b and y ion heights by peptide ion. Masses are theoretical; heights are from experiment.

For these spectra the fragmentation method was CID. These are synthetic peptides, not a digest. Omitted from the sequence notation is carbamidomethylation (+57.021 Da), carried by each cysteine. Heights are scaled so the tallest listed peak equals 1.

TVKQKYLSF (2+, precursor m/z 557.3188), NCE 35
166.086, 0.04 [y1]
201.123, 0.12 [b2]
229.142, 0.01 [b4²⁺]
253.118, 0.21 [y2]
293.190, 0.01 [b5²⁺]
329.184, 0.02 [y5²⁺]
329.218, 0.02 [b3]
366.202, 0.03 [y3]
374.721, 0.04 [b6²⁺]
393.213, 0.01 [y6²⁺]
431.263, 0.06 [b7²⁺]
457.261, 1.00 [y7²⁺]
457.277, 1.00 [b4]
474.779, 0.23 [b8²⁺]
506.795, 0.09 [y8²⁺]
529.266, 0.05 [y4]
585.372, 0.07 [b5]
657.361, 0.13 [y5]
748.435, 0.26 [b6]
785.419, 0.27 [y6]
861.519, 0.25 [b7]
913.514, 0.39 [y7]
948.551, 0.04 [b8]
1012.583, 0.01 [y8]

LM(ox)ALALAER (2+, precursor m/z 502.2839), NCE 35
175.119, 0.03 [y1]
261.127, 0.20 [b2]
280.164, 0.01 [y5²⁺]
304.162, 0.06 [y2]
332.164, 0.22 [b3]
336.706, 0.01 [y6²⁺]
372.224, 0.01 [y7²⁺]
375.199, 0.18 [y3]
445.248, 0.26 [b4]
445.742, 0.26 [y8²⁺]
488.283, 0.28 [y4]
516.285, 0.06 [b5]
559.320, 0.42 [y5]
629.369, 0.07 [b6]
672.404, 0.25 [y6]
700.406, 0.03 [b7]
743.441, 1.00 [y7]
829.449, 0.02 [b8]
890.476, 0.03 [y8]

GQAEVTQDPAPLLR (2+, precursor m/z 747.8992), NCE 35
257.124, 0.03 [b3]
288.203, 0.04 [y2]
386.167, 0.07 [b4]
391.232, 0.01 [y7²⁺]
401.287, 0.02 [y3]
455.261, 0.01 [y8²⁺]
485.235, 0.18 [b5]
498.340, 0.51 [y4]
505.785, 0.01 [y9²⁺]
555.319, 0.03 [y10²⁺]
569.377, 0.08 [y5]
586.283, 0.12 [b6]
619.841, 0.03 [y11²⁺]
655.359, 0.15 [y12²⁺]
666.430, 1.00 [y6]
714.342, 0.23 [b7]
719.388, 0.01 [y13²⁺]
781.457, 0.61 [y7]
829.369, 0.45 [b8]
909.515, 0.32 [y8]
926.421, 0.01 [b9]
997.458, 0.28 [b10]
1010.563, 0.79 [y9]
1094.511, 0.01 [b11]
1109.631, 0.25 [y10]
1207.595, 0.05 [b12]
1238.674, 0.09 [y11]
1309.711, 0.07 [y12]
1320.679, 0.11 [b13]

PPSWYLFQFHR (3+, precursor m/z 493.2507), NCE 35
175.119, 0.10 [y1]
195.113, 0.01 [b2]
230.127, 0.05 [y3²⁺]
282.145, 0.01 [b3]
294.156, 0.09 [y4²⁺]
312.178, 0.20 [y2]
367.690, 0.37 [y5²⁺]
424.232, 0.08 [y6²⁺]
459.246, 0.87 [y3]
468.224, 0.03 [b4]
505.764, 0.02 [y7²⁺]
587.305, 0.73 [y4]
598.804, 0.02 [y8²⁺]
631.287, 0.44 [b5]
642.320, 0.18 [y9²⁺]
652.317, 0.11 [b10²⁺]
690.846, 1.00 [y10²⁺]
734.373, 0.33 [y5]
744.372, 0.97 [b6]
847.457, 0.04 [y6]
891.440, 0.20 [b7]
1010.521, 0.02 [y7]
1019.499, 0.10 [b8]
1166.567, 0.02 [b9]
1196.600, 0.01 [y8]

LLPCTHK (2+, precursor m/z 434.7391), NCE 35
147.113, 0.18 [y1]
227.175, 0.14 [b2]
273.129, 0.02 [y4²⁺]
284.172, 0.18 [y2]
321.655, 0.11 [y5²⁺]
324.228, 0.11 [b3]
361.686, 0.08 [b6²⁺]
378.197, 0.26 [y6²⁺]
385.219, 0.11 [y3]
484.259, 0.06 [b4]
545.250, 0.21 [y4]
585.307, 0.07 [b5]
642.303, 0.13 [y5]
722.365, 0.16 [b6]
755.387, 1.00 [y6]

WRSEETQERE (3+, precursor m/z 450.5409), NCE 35
148.060, 0.05 [y1]
172.097, 0.01 [b2²⁺]
217.106, 0.03 [y3²⁺]
280.135, 0.03 [b4²⁺]
281.135, 0.13 [y4²⁺]
304.162, 0.09 [y2]
331.659, 0.33 [y5²⁺]
343.188, 0.06 [b2]
344.656, 0.16 [b5²⁺]
395.180, 0.43 [b6²⁺]
396.180, 0.18 [y6²⁺]
430.220, 0.12 [b3]
433.204, 1.00 [y3]
459.209, 0.13 [b7²⁺]
504.217, 0.04 [y8²⁺]
523.731, 0.04 [b8²⁺]
559.262, 0.11 [b4]
561.263, 0.55 [y4]
582.268, 0.27 [y9²⁺]
601.781, 0.22 [b9²⁺]
662.310, 0.12 [y5]
688.305, 0.22 [b5]
789.353, 0.06 [b6]
791.353, 0.02 [y6]
917.411, 0.01 [b7]
1007.428, 0.01 [y8]

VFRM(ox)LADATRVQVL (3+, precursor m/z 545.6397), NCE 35
202.126, 0.01 [b3²⁺]
231.170, 0.06 [y2]
247.144, 0.01 [b2]
332.186, 0.01 [b5²⁺]
358.227, 0.01 [y6²⁺]
359.229, 0.02 [y3]
367.705, 0.06 [b6²⁺]
393.745, 0.01 [y7²⁺]
403.245, 0.01 [b3]
425.218, 0.03 [b7²⁺]
451.259, 0.01 [y8²⁺]
458.297, 0.02 [y4]
460.737, 0.04 [b8²⁺]
486.777, 0.02 [y9²⁺]
511.260, 0.02 [b9²⁺]
550.281, 0.01 [b4]
589.311, 0.08 [b10²⁺]
614.398, 0.02 [y5]
638.845, 0.11 [b11²⁺]
663.365, 0.01 [b5]
694.888, 0.03 [y12²⁺]
702.874, 0.71 [b12²⁺]
715.446, 0.04 [y6]
734.402, 0.02 [b6]
752.409, 1.00 [b13²⁺]
768.422, 0.01 [y13²⁺]
786.483, 0.02 [y7]
849.429, 0.01 [b7]
901.510, 0.05 [y8]
920.466, 0.01 [b8]
972.547, 0.01 [y9]
1021.514, 0.01 [b9]

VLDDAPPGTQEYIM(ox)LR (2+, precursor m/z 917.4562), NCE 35
288.203, 0.01 [y2]
328.187, 0.01 [b3]
435.238, 0.02 [y3]
443.214, 0.01 [b4]
514.251, 0.04 [b5]
535.271, 0.01 [y8²⁺]
548.323, 0.02 [y4]
611.304, 0.02 [b6]
612.308, 0.01 [y10²⁺]
660.834, 1.00 [y11²⁺]
696.353, 0.05 [y12²⁺]
708.356, 0.01 [b7]
711.386, 0.03 [y5]
753.867, 0.01 [y13²⁺]
765.378, 0.01 [b8]
811.380, 0.02 [y14²⁺]
840.428, 0.02 [y6]
866.425, 0.02 [b9]
867.922, 0.01 [y15²⁺]
968.487, 0.04 [y7]
994.484, 0.01 [b10]
1069.535, 0.01 [y8]
1123.527, 0.01 [b11]
1126.556, 0.02 [y9]
1223.609, 0.11 [y10]
1286.590, 0.01 [b12]
1320.662, 0.34 [y11]
1391.699, 0.02 [y12]
1399.674, 0.02 [b13]
1506.726, 0.01 [y13]
1546.709, 0.01 [b14]
1621.753, 0.01 [y14]
1659.793, 0.01 [b15]

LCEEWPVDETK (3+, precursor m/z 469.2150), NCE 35
147.113, 0.01 [y1]
189.105, 0.02 [y3²⁺]
246.619, 0.01 [y4²⁺]
248.160, 0.01 [y2]
274.122, 0.03 [b2]
296.153, 0.01 [y5²⁺]
344.679, 1.00 [y6²⁺]
377.203, 0.03 [y3]
403.165, 0.03 [b3]
437.719, 0.04 [y7²⁺]
492.230, 0.20 [y4]
502.240, 0.01 [y8²⁺]
532.207, 0.21 [b4]
566.761, 0.02 [y9²⁺]
591.298, 0.19 [y5]
646.777, 0.01 [y10²⁺]
688.351, 0.44 [y6]
718.286, 0.52 [b5]
815.339, 0.05 [b6]
874.430, 0.01 [y7]
914.408, 0.01 [b7]
1003.473, 0.01 [y8]
1158.477, 0.01 [b9]

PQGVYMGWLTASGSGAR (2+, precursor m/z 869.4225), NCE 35
283.140, 0.08 [b3]
303.178, 0.03 [y3]
382.208, 0.24 [b4]
390.210, 0.02 [y4]
447.231, 0.12 [y5]
503.259, 0.01 [y10²⁺]
534.263, 0.21 [y6]
545.272, 0.12 [b5]
597.290, 0.01 [y12²⁺]
605.300, 0.28 [y7]
676.312, 0.24 [b6]
706.348, 0.61 [y8]
728.356, 0.01 [y14²⁺]
733.334, 0.12 [b7]
819.432, 0.58 [y9]
919.413, 0.19 [b8]
1005.511, 0.33 [y10]
1032.497, 0.21 [b9]
1062.533, 1.00 [y11]
1133.545, 0.08 [b10]
1193.573, 0.55 [y12]
1204.582, 0.07 [b11]
1291.614, 0.03 [b12]
1348.635, 0.01 [b13]
1356.636, 0.93 [y13]
1435.667, 0.01 [b14]
1455.705, 0.06 [y14]
1492.689, 0.01 [b15]
1512.726, 0.38 [y15]
1563.726, 0.03 [b16]
1640.785, 0.01 [y16]

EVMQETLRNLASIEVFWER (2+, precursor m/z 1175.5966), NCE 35
490.241, 0.05 [y3]
551.271, 0.01 [b9²⁺]
607.814, 0.04 [b10²⁺]
617.260, 0.03 [b5]
637.309, 0.16 [y4]
643.332, 0.02 [b11²⁺]
682.354, 0.02 [y11²⁺]
718.308, 0.02 [b6]
736.378, 0.51 [y5]
743.390, 0.01 [b13²⁺]
760.404, 0.08 [y12²⁺]
816.946, 0.13 [y13²⁺]
831.392, 0.01 [b7]
857.446, 0.02 [b15²⁺]
865.420, 0.33 [y6]
867.470, 0.45 [y14²⁺]
931.992, 0.09 [y15²⁺]
978.504, 0.09 [y7]
987.493, 0.18 [b8]
996.021, 0.03 [y16²⁺]
1024.020, 0.05 [b17²⁺]
1061.541, 0.14 [y17²⁺]
1065.536, 0.38 [y8]
1101.536, 0.21 [b9]
1111.075, 1.00 [y18²⁺]
1136.573, 0.36 [y9]
1214.620, 0.11 [b10]
1249.658, 0.23 [y10]
1285.657, 0.09 [b11]
1363.700, 0.42 [y11]
1372.689, 0.06 [b12]
1485.773, 0.24 [b13]
1519.802, 0.01 [y12]
1614.816, 0.57 [b14]
1632.886, 0.06 [y13]
1713.884, 0.26 [b15]
1860.952, 0.18 [b16]
1862.976, 0.02 [y15]

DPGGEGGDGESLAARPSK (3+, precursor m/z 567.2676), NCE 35
213.087, 0.04 [b2]
234.145, 0.01 [y2]
244.153, 0.01 [y4²⁺]
270.108, 0.04 [b3]
315.190, 0.01 [y6²⁺]
327.130, 0.06 [b4]
331.198, 0.02 [y3]
371.732, 0.01 [y7²⁺]
415.248, 0.05 [y8²⁺]
456.173, 0.15 [b5]
479.769, 0.02 [y9²⁺]
487.299, 0.02 [y4]
508.280, 0.10 [y10²⁺]
513.194, 0.03 [b6]
558.336, 0.22 [y5]
565.794, 0.01 [y11²⁺]
594.304, 0.10 [y12²⁺]
622.815, 0.73 [y13²⁺]
629.373, 0.10 [y6]
685.242, 0.06 [b8]
685.303, 0.06 [b15²⁺]
687.336, 0.28 [y14²⁺]
715.847, 0.44 [y15²⁺]
733.829, 0.01 [b16²⁺]
742.264, 0.02 [b9]
742.457, 0.02 [y7]
744.358, 1.00 [y16²⁺]
777.345, 0.01 [b17²⁺]
829.489, 0.02 [y8]
871.306, 0.03 [b10]
958.338, 0.02 [b11]
958.532, 0.02 [y9]
1015.553, 0.01 [y10]
1071.422, 0.01 [b12]
1130.580, 0.01 [y11]
1142.460, 0.01 [b13]
1213.497, 0.01 [b14]
1369.598, 0.01 [b15]

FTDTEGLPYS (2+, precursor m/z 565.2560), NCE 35
249.123, 0.01 [b2]
269.113, 0.03 [y2]
364.150, 0.01 [b3]
366.166, 1.00 [y3]
465.198, 0.05 [b4]
479.250, 0.06 [y4]
536.271, 0.15 [y5]
594.241, 0.15 [b5]
651.262, 0.05 [b6]
665.314, 0.07 [y6]
764.346, 0.94 [b7]
766.362, 0.03 [y7]
861.399, 0.05 [b8]
881.389, 0.01 [y8]
982.436, 0.01 [y9]
1024.462, 0.15 [b9]

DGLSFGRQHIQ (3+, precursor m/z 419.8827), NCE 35
147.076, 0.01 [y1]
173.056, 0.02 [b2]
199.113, 0.01 [y3²⁺]
260.160, 0.01 [y2]
263.143, 0.01 [y4²⁺]
286.140, 0.02 [b3]
341.193, 0.01 [y5²⁺]
367.185, 0.01 [b7²⁺]
369.704, 0.05 [y6²⁺]
373.172, 0.01 [b4]
397.219, 0.01 [y3]
431.214, 0.01 [b8²⁺]
443.238, 0.12 [y7²⁺]
486.754, 1.00 [y8²⁺]
499.744, 0.02 [b9²⁺]
520.240, 0.01 [b5]
525.278, 0.01 [y4]
543.296, 0.14 [y9²⁺]
556.286, 0.06 [b10²⁺]
571.807, 0.05 [y10²⁺]
577.262, 0.01 [b6]
681.379, 0.01 [y5]
733.363, 0.01 [b7]
738.401, 0.01 [y6]
861.421, 0.01 [b8]
885.469, 0.01 [y7]
972.501, 0.01 [y8]
998.480, 0.01 [b9]